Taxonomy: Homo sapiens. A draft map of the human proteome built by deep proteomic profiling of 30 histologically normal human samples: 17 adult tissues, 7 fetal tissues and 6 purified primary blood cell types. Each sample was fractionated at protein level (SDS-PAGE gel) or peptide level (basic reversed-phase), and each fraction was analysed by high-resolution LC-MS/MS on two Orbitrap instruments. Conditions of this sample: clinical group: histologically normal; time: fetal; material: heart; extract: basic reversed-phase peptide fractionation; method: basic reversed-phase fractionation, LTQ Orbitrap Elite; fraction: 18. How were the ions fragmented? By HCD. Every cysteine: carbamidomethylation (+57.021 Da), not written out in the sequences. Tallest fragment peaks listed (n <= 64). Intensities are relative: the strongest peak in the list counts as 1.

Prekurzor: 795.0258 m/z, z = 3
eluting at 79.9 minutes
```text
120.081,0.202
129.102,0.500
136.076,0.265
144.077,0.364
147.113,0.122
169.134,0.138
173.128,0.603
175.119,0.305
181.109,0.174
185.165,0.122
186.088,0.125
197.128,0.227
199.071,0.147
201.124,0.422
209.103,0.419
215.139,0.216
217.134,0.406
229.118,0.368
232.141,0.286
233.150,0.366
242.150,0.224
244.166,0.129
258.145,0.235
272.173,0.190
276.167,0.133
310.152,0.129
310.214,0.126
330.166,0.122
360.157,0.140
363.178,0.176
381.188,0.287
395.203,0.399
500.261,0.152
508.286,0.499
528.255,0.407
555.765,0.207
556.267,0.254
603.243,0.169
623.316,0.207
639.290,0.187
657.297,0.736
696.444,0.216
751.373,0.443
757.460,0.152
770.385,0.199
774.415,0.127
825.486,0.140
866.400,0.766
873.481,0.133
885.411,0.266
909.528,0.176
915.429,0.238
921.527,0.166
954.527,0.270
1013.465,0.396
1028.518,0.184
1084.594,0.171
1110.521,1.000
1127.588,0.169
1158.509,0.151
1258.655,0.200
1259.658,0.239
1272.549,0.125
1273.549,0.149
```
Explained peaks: y1 +R 175.119 | y2 +G 232.141 | y3 +Y 395.203 | y4 +I 508.286 | y5 +D 623.316 | y6 +Q 751.373 | y7 +D 866.400 | y8 +F 1013.465 | y9 +P 1110.521 | y9++ 555.765 | b2 +HA 209.103 | b3 +T 310.152 | b4 +A 381.188 | b5 +F 528.255 | b6 +E 657.297 | b7 +L 770.385 | b8 +D 885.411 | b11 +TDG 1158.509 | b12 +N 1272.549 | b4-H2O 363.178 | b6-H2O 639.290 | a2 181.109 | a5 500.261 | int. LD-CO 201.124 | int. LD 229.118 | int. LDT 330.166 | int. PFD 360.157 | int. PFDQD 603.243 | immonium F 120.081 | immonium Y 136.076 | y9++ isotope 556.267 | b12 isotope 1273.549
First choice: HATAFELDTDGNPFDQDIYGR via the M+1 peak
ID confidence: 0.90
Bonds covered: 17 of 20
Protein match: Serpin H1 (SERPINH1, P50454)
Location: 353-373
Organism: Homo sapiens
Neutral mass: 2382.056 Da (M+1 peak)
Residues whose order the peaks leave open: H1-A2, T9-G11